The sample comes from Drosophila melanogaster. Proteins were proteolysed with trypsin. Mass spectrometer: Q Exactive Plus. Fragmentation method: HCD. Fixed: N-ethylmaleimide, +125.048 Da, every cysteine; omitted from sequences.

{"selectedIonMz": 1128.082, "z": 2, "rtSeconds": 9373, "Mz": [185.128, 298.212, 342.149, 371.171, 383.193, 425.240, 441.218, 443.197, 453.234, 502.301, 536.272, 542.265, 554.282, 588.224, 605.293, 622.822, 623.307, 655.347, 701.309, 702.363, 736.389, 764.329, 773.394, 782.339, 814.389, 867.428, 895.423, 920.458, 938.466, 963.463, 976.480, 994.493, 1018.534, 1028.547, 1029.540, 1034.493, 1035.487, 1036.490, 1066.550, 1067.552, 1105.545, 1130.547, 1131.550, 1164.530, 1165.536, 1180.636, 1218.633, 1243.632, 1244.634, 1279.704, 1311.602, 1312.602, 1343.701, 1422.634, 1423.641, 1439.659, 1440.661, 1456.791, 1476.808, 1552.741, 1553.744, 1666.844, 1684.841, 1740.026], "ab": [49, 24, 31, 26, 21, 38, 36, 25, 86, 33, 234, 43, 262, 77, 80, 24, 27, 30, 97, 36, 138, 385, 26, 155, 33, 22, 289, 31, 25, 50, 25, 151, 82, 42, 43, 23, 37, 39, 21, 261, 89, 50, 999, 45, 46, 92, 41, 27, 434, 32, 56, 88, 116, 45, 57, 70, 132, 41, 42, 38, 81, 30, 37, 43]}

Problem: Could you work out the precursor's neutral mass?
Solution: A neutral mass of 2254.149 Da follows from (m/z − 1.00728) × 2.

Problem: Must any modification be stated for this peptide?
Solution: Yes, it is modified: oxidation on M13 and a heavy SILAC label on R19.

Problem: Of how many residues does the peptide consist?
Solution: Residue count: 19.

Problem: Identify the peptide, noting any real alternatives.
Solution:
1. QLDLTCLVLPAGM[+15.9949]EQGFLR[+10.0083] | firm

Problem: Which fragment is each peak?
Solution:
  185.13 y1
  298.21 y2
  342.15 int(CL)
  441.22 int(CLV)
  443.20 int(LTC)
  453.23 b4-NH3
  502.30 y4
  542.27 int(TCLV)
  554.28 b5-NH3
  622.82 y11++
  782.34 b6-NH3
  895.42 b7-NH3
  963.46 y8
  994.49 b8-NH3
  1034.49 y9
  1067.55 y10-CH4SO
  1131.55 y10
  1180.64 y11-CH4SO
  1244.63 y11
  1279.70 y12-CH4SO
  1343.70 y12
  1456.79 y13
  1666.84 y14-H2O
  1684.84 y14

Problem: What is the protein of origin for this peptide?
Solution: Programmed cell death protein 4 (Pdcd4, Q9VY91), residues 425 to 443.

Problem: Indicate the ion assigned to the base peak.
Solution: Peak m/z 1131.550 -> y10: the last 10 residues (PAGMEQGFLR), charge 1+.